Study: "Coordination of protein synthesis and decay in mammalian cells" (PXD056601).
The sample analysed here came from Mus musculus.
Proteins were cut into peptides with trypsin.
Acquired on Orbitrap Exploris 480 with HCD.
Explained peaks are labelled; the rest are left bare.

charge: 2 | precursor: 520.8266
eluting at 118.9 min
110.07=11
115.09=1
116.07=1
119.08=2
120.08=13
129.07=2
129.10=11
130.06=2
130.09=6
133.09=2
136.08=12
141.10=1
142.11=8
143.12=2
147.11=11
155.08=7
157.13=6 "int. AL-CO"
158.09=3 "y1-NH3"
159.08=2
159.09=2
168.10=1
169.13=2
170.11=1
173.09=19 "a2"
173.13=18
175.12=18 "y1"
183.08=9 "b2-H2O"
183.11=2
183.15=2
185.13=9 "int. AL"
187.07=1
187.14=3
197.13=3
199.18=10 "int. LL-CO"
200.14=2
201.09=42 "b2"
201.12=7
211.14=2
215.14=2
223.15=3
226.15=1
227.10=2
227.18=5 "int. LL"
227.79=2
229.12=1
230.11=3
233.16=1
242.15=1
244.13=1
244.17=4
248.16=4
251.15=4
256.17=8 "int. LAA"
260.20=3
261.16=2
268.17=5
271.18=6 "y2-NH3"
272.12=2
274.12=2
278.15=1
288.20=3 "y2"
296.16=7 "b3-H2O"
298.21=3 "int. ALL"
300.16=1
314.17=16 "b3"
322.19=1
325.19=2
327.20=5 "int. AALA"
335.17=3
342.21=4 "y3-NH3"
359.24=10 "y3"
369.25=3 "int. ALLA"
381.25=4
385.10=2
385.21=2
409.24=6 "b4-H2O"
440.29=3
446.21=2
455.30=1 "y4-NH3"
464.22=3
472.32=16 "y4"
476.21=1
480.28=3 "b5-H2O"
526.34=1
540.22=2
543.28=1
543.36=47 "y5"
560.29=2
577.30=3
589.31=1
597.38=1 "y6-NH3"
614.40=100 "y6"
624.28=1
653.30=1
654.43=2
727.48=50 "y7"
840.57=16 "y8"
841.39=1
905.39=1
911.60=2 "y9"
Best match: EALLAALALR
Certainty: 0.99
Runners-up: nothing close
Mods: none
Chemical formula: C47H85N13O13
Error: -0.3 ppm
Explained intensity: 66%
Cleavages seen: 9 of 9
Protein: Rho guanine nucleotide exchange factor 40 (Arhgef40, Q3UPH7)
Location: 898-907